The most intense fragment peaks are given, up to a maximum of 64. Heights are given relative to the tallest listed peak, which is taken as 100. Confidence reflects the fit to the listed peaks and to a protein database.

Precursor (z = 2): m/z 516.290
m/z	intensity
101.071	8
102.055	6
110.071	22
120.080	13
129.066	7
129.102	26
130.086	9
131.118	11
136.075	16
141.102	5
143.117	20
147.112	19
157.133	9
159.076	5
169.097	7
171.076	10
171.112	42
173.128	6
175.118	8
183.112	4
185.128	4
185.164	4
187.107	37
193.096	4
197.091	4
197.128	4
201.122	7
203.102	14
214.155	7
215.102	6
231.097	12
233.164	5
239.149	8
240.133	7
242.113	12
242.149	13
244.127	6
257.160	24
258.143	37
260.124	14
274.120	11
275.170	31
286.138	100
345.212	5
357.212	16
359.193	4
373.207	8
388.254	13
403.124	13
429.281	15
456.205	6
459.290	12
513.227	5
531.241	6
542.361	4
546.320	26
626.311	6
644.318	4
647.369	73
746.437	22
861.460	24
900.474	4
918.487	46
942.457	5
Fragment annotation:
immonium Q 101.071
y1-H2O 129.102
y1-NH3 130.086
a2 143.117
y1 147.112
AI-CO internal 157.133
SA internal 159.076
b2 171.112
VT-CO internal 173.128
VT-H2O internal 183.112
AI internal 185.128
DV-CO internal 187.107
VT internal 201.122
IQ-CO internal 214.155
DV internal 215.102
TSA-H2O internal 242.113
IQ internal 242.149
y2-H2O 257.160
a3 258.143
TSA internal 260.124
y2 275.170
b3 286.138
VTSA internal 359.193
TSAI internal 373.207
y3 388.254
y4 459.290
y5 546.320
b7-H2O 626.311
b7 644.318
y6 647.369
y7 746.437
y8 861.460
y9-H2O 900.474
y9 918.487
Proposed sequence: LGDVTSAIQK
Match probability: 0.99
Not ruled out: none in contention
Formula: C44H78N12O16; Calculated monoisotopic mass: 1030.5659 Da; Matched intensity: 72%; Bonds covered: 9 of 9; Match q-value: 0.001; Neutral mass: 1030.565 Da; Residues the ladder does not order: none

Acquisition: Cleavage enzyme: trypsin. Data were collected on Q Exactive. Charge deconvolution was applied to those fragments whose charge was readable.